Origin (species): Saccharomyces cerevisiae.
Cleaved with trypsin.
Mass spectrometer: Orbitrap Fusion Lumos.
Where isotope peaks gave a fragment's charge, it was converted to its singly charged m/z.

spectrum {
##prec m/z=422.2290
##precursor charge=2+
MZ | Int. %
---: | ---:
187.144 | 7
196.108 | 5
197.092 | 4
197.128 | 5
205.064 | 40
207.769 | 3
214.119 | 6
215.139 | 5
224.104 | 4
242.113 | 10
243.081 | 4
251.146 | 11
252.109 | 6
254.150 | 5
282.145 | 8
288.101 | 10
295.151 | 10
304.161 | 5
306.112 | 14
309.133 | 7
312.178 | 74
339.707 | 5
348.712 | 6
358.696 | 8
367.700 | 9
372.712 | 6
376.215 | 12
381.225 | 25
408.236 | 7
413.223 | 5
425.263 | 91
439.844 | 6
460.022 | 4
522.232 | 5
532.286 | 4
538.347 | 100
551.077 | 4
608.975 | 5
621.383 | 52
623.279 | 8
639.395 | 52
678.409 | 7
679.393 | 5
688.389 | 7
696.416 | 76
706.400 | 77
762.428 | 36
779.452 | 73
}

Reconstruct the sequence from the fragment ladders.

Charge 2+ and m/z 422.2290 put the neutral mass of the precursor at 842.443 Da.

Stepping through the y ions from the C-terminus, beginning from water plus a proton (19.018):
y2 312.178: +293.160 = a gap consistent with H + R
y3 425.263: +113.085 = L/I
y4 538.347: +113.084 = L/I
y5 639.395: +101.048 = T
y6 696.416: +57.021 = G
Delta mass, final y ion to intact peptide (MH+): 147.03 = M(+15.99)

From a start of one proton (1.007), the b ions read from the N-terminal end:
b2 205.064: +204.057 = a gap consistent with C + T, or G + M(+15.99)
b3 306.112: +101.048 = T
b5 532.286: +226.174 = a gap consistent with L/I + L/I
Taking water and the last b ion from MH+ leaves 293.15 = a gap consistent with H + R

These steps get as far as M[Oxidation]GTLL[293.160], leaving the gaps open. L stands for leucine or isoleucine, which have the same mass.

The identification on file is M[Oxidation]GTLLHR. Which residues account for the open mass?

The gap of 293.160 is HR, calculated 293.160.
Its calculated mass is 842.443 Da, and the precursor gives 842.443.

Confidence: almost certain, 99%
Fragment annotation: internal TL-CO at 187.144; internal TL-H2O at 197.128; b2 at 205.064; internal TL at 215.139; b3-CH4SO at 242.113; internal LH at 251.146; b3-H2O at 288.101; y2-NH3 at 295.151; b3 at 306.112; y2 at 312.178; y6-H2O 2+ at 339.707; y6 2+ at 348.712; y3-NH3 at 408.236; parent-H2O 2+ at 413.223; y3 at 425.263; b5 at 532.286; y4 at 538.347; y5-H2O at 621.383; y5 at 639.395; y6-H2O at 678.409; y6-NH3 at 679.393; y6 at 696.416